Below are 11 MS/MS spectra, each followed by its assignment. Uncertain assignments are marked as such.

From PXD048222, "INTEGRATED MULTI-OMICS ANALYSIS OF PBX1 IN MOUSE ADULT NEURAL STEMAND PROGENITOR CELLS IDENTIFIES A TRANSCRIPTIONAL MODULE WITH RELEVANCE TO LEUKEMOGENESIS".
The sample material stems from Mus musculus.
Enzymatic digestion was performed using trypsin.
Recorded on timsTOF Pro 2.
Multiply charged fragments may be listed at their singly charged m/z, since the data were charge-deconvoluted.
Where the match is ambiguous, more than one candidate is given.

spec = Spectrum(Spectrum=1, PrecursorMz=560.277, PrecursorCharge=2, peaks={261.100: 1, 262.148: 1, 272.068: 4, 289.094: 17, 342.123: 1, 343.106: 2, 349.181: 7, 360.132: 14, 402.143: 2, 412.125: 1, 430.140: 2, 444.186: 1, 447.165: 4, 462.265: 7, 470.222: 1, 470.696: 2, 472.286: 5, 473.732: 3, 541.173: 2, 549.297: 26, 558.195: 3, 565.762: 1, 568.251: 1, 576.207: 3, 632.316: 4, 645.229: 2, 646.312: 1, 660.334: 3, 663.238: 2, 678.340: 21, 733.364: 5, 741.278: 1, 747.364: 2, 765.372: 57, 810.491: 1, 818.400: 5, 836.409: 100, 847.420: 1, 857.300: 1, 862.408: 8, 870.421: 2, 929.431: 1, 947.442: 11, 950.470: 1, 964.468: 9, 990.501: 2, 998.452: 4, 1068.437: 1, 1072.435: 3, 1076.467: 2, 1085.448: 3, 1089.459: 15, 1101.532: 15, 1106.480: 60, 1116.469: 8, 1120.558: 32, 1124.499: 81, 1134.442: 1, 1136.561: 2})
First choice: EKETC(+57.02)PLSR - very likely
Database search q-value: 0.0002
Protein: WD repeat and coiled-coil-containing protein (Wdcp, Q6NV72)
Species: Mus musculus
Fragment assignments: [(862.408, "y7"), (472.286, "y4"), (733.364, "y6"), (632.316, "y5"), (990.501, "y8"), (470.222, "b4-H2O"), (262.148, "y2")]

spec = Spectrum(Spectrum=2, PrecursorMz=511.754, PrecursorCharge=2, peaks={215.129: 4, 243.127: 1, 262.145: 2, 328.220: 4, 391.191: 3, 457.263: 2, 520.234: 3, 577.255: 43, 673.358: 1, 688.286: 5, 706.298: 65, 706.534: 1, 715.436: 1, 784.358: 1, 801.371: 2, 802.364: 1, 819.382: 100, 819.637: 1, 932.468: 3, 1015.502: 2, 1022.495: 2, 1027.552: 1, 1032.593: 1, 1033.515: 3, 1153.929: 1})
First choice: C(+57.02)M(+15.99)VEIVQK - toss-up
Fragment assignments: [(1022.495, "precursor"), (715.436, "y6")]

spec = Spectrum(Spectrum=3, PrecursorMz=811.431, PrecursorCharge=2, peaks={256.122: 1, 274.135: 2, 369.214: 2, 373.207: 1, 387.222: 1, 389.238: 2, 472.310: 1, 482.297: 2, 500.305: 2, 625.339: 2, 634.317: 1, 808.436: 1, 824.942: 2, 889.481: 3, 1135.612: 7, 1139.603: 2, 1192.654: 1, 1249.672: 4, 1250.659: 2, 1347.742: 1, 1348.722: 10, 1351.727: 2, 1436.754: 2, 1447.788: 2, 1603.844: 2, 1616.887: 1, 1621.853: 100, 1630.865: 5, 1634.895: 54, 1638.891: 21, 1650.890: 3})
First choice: SSVVGGFVSHYLLEK - very likely
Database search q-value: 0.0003
Protein: Unconventional myosin-VI (Myo6, Q64331)
Species: Mus musculus
Fragment assignments: [(1621.853, "precursor"), (1348.722, "y12"), (1135.612, "y9"), (889.481, "y7"), (389.238, "y3"), (1447.788, "y13"), (625.339, "y11++"), (274.135, "b3"), (634.317, "b7"), (373.207, "b4")]

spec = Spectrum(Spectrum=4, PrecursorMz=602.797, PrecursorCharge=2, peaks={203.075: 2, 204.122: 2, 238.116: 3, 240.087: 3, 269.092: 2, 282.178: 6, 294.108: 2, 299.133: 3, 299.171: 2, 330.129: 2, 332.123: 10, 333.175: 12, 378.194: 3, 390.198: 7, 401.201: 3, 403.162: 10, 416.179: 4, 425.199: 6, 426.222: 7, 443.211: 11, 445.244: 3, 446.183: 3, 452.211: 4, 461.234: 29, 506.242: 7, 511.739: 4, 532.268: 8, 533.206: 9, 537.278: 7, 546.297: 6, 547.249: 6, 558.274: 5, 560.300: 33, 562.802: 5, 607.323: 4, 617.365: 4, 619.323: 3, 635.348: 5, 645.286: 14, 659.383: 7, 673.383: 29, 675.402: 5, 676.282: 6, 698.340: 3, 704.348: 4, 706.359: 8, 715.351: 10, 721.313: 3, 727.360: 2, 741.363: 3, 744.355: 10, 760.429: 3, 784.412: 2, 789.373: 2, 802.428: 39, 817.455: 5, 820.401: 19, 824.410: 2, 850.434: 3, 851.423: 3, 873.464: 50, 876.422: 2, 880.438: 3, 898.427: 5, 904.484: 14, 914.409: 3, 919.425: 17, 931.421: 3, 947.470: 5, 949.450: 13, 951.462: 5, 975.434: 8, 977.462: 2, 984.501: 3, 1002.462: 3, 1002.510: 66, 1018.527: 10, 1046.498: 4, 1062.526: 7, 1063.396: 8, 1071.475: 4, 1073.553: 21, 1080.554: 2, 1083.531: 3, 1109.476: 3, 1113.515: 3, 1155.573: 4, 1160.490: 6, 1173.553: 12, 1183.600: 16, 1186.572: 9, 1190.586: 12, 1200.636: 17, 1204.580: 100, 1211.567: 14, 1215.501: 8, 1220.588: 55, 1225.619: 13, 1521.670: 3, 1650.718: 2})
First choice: MDVEK(+42.01)VADQK - very likely
Protein: Uncharacterized protein (Cdip1, Q3UQV3)
Species: Mus musculus
Fragment assignments: [(1204.580, "precursor"), (560.300, "y5"), (461.234, "y4"), (1073.553, "y9"), (645.286, "b5"), (744.355, "b6"), (390.198, "y3"), (537.278, "y9++")]

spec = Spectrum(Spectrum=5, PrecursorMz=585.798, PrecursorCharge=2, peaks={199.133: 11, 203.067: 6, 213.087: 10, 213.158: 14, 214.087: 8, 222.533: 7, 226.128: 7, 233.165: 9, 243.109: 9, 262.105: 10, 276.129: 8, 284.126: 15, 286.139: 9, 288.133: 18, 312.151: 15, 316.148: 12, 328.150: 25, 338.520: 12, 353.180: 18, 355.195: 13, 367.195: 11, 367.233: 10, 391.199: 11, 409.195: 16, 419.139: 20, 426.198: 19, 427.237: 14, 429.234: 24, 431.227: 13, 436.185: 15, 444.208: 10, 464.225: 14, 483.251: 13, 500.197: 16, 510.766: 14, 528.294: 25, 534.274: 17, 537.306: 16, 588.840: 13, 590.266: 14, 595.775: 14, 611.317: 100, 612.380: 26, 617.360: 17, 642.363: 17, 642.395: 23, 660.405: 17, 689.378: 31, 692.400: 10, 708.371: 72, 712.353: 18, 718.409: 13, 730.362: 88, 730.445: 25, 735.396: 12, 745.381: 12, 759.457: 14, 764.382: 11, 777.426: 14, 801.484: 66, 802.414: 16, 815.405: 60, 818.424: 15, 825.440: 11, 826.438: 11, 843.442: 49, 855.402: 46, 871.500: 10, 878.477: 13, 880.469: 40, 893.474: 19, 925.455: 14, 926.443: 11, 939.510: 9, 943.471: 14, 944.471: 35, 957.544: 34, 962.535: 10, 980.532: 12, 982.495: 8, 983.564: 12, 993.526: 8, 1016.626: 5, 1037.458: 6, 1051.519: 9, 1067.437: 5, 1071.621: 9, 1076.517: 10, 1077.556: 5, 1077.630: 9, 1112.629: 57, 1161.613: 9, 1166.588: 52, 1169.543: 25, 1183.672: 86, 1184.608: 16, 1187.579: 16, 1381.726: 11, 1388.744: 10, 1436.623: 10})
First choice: VIVDTSDLPDP - very likely
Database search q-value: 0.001
Protein: TNF receptor-associated factor 3 (Traf3, Q60803)
Species: Mus musculus
Fragment assignments: [(730.362, "b7"), (843.442, "b8"), (328.150, "y3"), (528.294, "b5"), (712.353, "b7-H2O"), (213.158, "b2"), (826.438, "b8-H2O isotope"), (825.440, "b8-H2O"), (213.087, "y2-H2O")]

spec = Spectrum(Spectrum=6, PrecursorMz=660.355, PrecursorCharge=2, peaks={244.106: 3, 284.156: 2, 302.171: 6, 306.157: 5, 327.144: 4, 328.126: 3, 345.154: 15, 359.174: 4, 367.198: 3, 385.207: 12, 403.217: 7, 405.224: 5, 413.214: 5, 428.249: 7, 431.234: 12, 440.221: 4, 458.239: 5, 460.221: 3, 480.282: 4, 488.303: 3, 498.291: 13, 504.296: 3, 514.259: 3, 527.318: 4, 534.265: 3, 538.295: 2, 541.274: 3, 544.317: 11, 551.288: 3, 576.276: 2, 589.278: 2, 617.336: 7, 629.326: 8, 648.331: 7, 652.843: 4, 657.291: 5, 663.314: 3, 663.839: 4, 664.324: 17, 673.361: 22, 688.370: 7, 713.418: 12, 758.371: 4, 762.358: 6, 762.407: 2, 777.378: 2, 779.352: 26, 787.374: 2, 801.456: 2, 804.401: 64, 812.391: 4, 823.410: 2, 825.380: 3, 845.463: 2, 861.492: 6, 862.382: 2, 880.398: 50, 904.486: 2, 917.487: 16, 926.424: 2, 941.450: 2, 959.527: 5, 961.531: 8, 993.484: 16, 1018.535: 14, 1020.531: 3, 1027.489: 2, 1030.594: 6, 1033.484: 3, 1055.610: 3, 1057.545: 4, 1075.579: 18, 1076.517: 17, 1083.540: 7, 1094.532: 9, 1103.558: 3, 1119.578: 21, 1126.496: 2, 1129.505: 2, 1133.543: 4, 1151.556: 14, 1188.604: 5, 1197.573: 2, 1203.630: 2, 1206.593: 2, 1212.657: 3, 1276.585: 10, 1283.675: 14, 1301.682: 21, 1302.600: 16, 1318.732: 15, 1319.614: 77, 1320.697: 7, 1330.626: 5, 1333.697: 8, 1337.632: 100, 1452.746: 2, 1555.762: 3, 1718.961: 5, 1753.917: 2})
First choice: SLTTIMELQQR - near certain
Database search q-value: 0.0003
Protein: Uveal autoantigen with coiled-coil domains and ankyrin repeats (Uaca, Q8CGB3)
Species: Mus musculus
Fragment assignments: [(804.401, "y6"), (673.361, "y5"), (1119.578, "y9"), (917.487, "y7"), (1018.535, "y8"), (498.291, "b5-H2O"), (385.207, "b4-H2O"), (431.234, "y3"), (544.317, "y4"), (629.326, "b6-H2O"), (403.217, "b4"), (302.171, "b3"), (758.371, "b7-H2O"), (551.288, "y9-H2O++"), (284.156, "b3-H2O"), (787.374, "y6-NH3")]

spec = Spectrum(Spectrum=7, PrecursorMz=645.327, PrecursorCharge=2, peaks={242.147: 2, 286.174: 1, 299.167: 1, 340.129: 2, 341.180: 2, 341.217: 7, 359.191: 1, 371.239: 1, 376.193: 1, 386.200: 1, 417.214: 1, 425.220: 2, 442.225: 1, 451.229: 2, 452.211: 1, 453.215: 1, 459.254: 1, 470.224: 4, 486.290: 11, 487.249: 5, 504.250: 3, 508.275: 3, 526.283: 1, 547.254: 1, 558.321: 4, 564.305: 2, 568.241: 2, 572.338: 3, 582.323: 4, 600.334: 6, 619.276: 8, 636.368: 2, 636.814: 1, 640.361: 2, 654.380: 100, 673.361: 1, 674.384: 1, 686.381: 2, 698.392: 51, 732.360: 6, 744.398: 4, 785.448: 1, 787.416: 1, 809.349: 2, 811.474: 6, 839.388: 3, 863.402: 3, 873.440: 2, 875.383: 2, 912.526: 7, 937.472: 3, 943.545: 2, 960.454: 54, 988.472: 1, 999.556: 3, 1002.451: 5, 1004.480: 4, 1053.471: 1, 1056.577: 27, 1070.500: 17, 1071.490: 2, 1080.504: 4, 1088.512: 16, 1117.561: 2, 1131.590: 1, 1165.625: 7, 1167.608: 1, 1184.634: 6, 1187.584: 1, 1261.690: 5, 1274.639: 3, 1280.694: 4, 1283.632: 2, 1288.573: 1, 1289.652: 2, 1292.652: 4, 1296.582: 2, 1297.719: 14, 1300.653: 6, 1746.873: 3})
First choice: TALMEANSTPVR - very likely
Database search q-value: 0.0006
Protein: Isoform 2 of Pleckstrin homology domain-containing family B member 1 (Plekhb1, Q9QYE9-2)
Species: Mus musculus
Fragment assignments: [(1004.480, "y9"), (744.398, "y7"), (873.440, "y8"), (1289.652, "precursor"), (1117.561, "y10"), (371.239, "y3"), (636.814, "precursor-NH3++"), (673.361, "y6"), (286.174, "b3"), (417.214, "b4")]

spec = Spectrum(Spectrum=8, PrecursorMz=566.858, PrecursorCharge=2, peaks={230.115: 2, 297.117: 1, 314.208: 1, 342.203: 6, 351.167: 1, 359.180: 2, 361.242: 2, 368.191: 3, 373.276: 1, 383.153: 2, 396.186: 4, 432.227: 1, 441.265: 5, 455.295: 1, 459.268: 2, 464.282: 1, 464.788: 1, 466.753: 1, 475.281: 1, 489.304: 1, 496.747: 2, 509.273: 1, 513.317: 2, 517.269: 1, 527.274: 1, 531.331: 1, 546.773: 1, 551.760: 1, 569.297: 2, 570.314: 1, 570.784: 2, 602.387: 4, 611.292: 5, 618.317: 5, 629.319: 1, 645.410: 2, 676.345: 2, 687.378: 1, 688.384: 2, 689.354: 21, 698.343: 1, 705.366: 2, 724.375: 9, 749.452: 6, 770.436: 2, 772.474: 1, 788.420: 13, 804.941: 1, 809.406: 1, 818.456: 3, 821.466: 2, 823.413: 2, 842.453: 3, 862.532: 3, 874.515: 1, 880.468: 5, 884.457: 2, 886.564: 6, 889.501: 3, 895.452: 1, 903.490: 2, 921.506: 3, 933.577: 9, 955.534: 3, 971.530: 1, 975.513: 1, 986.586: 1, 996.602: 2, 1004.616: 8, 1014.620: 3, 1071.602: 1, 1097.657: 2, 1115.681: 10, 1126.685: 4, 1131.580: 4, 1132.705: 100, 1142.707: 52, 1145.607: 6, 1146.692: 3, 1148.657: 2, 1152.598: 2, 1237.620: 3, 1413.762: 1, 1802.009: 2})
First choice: KAALFLQTLK - very likely
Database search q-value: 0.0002
Protein: Splicing factor, suppressor of white-apricot homolog (Sfswap, Q3USH5)
Species: Mus musculus
Fragment assignments: [(1132.705, "precursor"), (933.577, "y8"), (1004.616, "y9"), (749.452, "y6"), (602.387, "y5"), (862.532, "y7"), (513.317, "b5-H2O"), (361.242, "y3"), (531.331, "b5"), (489.304, "y4"), (772.474, "b7"), (986.586, "b9")]

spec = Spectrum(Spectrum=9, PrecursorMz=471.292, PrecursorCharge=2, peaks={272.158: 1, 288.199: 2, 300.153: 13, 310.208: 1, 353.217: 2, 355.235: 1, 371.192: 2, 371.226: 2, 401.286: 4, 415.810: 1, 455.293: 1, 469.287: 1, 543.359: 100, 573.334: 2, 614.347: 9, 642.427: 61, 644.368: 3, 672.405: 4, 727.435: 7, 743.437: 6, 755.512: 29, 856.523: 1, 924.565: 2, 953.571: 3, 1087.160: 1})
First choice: GELVAAILR - near certain
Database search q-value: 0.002
Fragment assignments: [(543.359, "y5"), (642.427, "y6"), (755.512, "y7"), (300.153, "b3"), (401.286, "y3"), (288.199, "y2"), (455.293, "y4-NH3"), (355.235, "LVAA internal"), (272.158, "a3")]

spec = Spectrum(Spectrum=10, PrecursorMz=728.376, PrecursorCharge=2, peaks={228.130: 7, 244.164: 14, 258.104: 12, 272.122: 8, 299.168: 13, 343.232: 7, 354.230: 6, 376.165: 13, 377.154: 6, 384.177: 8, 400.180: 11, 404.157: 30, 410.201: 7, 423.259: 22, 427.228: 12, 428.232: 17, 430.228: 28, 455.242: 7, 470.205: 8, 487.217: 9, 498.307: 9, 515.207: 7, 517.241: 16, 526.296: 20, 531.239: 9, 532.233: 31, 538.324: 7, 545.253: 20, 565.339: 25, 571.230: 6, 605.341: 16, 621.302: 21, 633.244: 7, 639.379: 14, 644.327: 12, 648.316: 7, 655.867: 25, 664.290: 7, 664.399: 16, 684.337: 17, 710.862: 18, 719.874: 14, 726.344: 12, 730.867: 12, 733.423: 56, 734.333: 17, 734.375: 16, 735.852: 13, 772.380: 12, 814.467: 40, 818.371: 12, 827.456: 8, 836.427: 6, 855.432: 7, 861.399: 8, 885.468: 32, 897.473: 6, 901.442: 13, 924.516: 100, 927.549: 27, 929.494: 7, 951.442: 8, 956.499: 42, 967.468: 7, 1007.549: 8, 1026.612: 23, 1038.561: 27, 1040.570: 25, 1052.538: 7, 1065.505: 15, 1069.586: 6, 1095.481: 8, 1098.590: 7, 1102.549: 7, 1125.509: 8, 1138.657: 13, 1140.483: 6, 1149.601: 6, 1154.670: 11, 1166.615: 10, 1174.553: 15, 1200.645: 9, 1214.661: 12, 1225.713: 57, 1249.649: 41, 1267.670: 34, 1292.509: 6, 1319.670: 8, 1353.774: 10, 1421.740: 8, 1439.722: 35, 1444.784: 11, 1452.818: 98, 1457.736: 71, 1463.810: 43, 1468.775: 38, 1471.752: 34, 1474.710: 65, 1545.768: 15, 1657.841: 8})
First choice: STTQNPYVAALYK - near certain
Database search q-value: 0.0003
Protein: Phospholipid phosphatase 3 (Plpp3, Q99JY8)
Species: Mus musculus
Fragment assignments: [(924.516, "y8"), (1249.649, "y11-H2O"), (1267.670, "y11"), (532.233, "b5"), (1038.561, "y9"), (565.339, "y5"), (423.259, "y3"), (664.399, "y6"), (400.180, "b4-H2O"), (1166.615, "y10"), (827.456, "y7"), (272.122, "b3-H2O"), (515.207, "b5-NH3"), (1149.601, "y10-NH3")]

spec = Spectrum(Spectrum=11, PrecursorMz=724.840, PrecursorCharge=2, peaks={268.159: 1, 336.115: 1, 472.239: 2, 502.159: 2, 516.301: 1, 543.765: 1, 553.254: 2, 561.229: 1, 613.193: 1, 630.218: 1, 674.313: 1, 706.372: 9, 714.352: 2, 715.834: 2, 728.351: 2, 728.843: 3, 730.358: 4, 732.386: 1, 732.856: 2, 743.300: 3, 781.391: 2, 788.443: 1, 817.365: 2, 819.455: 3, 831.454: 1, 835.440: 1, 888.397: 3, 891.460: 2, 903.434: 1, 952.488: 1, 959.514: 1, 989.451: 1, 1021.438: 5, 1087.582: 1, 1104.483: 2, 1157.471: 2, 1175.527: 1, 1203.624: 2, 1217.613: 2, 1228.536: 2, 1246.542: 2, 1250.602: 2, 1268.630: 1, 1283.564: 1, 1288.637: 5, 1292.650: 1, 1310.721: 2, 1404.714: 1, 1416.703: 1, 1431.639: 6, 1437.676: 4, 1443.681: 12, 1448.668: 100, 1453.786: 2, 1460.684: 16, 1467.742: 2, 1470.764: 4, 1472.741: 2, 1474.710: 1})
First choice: C(+57.02)PEDQLPLDYAK - very likely
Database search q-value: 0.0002
Protein: TNF receptor-associated factor 4 (Traf4, Q61382)
Species: Mus musculus
Fragment assignments: [(1448.668, "precursor"), (706.372, "y6"), (1288.637, "y11"), (743.300, "b6"), (819.455, "y7"), (502.159, "b4"), (715.834, "precursor-H2O++"), (630.218, "b5"), (613.193, "b5-NH3")]